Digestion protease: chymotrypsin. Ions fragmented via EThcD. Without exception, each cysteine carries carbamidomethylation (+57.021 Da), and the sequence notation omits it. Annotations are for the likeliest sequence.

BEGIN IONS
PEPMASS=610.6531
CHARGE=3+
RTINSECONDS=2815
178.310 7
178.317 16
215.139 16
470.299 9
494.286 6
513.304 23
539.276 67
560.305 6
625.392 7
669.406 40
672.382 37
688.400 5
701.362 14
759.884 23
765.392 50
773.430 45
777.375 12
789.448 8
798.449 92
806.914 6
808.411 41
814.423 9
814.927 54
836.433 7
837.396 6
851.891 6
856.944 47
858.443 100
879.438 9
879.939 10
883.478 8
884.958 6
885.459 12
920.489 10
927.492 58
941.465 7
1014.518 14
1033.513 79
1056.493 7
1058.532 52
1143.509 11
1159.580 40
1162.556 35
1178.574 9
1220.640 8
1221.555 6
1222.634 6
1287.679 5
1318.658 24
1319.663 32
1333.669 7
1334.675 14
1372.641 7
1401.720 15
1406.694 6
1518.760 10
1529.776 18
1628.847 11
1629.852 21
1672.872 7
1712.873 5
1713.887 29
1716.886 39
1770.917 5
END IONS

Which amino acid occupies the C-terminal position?
Leucine or isoleucine [L/I].

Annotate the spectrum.
y5: 560.305
y6: 688.400
y7: 789.448
y8: 920.489
y10: 1178.574
y11: 1334.675
y13: 1518.760
y13^2: 759.884
y14^2: 808.411
y14^3: 539.276
z6: 672.382
z7: 773.430
z9: 1033.513
z10: 1162.556
z11: 1318.658
z15: 1712.873
z15^2: 856.944
b2: 215.139
c5: 513.304
c6: 669.406
c7: 798.449
c8: 927.492
c9: 1058.532
c10: 1159.580
c11: 1287.679
c12: 1401.720
c12^2: 701.362
c13: 1529.776
c13^2: 765.392
c14: 1628.847
c14^2: 814.927
c15^2: 858.443
z11+1: 1319.663
z12+1: 1406.694
z15+1: 1713.887
c14 M+1: 1629.852

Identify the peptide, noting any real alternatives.
  TLPPSREEMTKNQVSL - firm